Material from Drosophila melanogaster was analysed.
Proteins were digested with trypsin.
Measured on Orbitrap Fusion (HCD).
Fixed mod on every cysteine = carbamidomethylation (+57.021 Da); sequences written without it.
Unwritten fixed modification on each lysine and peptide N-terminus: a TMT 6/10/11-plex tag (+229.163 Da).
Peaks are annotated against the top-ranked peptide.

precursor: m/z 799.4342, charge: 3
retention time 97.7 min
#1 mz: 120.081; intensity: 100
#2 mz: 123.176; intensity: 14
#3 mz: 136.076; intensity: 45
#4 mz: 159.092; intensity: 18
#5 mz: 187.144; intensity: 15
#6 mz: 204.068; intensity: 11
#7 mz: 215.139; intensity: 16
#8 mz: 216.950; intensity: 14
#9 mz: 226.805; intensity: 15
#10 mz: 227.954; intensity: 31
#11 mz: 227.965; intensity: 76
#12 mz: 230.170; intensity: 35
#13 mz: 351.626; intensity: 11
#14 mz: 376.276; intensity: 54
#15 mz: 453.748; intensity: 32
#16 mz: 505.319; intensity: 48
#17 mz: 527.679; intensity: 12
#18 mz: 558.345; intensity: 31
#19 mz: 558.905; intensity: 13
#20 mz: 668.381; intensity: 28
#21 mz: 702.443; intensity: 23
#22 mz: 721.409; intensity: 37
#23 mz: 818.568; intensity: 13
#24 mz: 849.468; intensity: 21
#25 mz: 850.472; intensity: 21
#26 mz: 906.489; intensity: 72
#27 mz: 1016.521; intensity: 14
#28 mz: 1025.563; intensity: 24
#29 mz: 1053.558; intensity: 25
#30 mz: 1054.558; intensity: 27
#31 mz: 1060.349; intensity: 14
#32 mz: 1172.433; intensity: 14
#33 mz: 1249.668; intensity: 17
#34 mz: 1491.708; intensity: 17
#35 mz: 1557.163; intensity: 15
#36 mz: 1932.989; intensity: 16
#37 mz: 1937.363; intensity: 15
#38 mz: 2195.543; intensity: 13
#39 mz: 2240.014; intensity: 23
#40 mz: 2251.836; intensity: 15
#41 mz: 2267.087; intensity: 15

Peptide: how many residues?
16 residues long.

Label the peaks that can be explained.
m/z 376.276: y1 +K
m/z 505.319: y2 +E
m/z 668.381: y3 +Y
m/z 1016.521: y6 +ANY
m/z 558.345: b3 +QSL
m/z 721.409: b4 +Y
m/z 849.468: b5 +Q
m/z 906.489: b6 +G
m/z 1053.558: b7 +F
m/z 1249.668: b9-H2O
m/z 1025.563: a7
m/z 187.144: internal IT-CO
m/z 215.139: internal IT
m/z 120.081: imm F
m/z 136.076: imm Y
m/z 230.170: intact tag
m/z 850.472: b5 isotope
m/z 1054.558: b7 isotope

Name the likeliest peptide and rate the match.
QSLYQGFITLANYYEK
Match probability: 99%

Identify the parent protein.
Cyclosome subunit 8 (cdc23-RA, B8A417), residues 500 to 515 (not unique: other genes encoding it, 1).

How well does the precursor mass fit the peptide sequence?
Referenced to the computed m/z of 799.4349, the error is -0.9 ppm.

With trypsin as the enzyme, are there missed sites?
It has none.

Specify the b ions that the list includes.
b3, b4, b5, b6 and b7.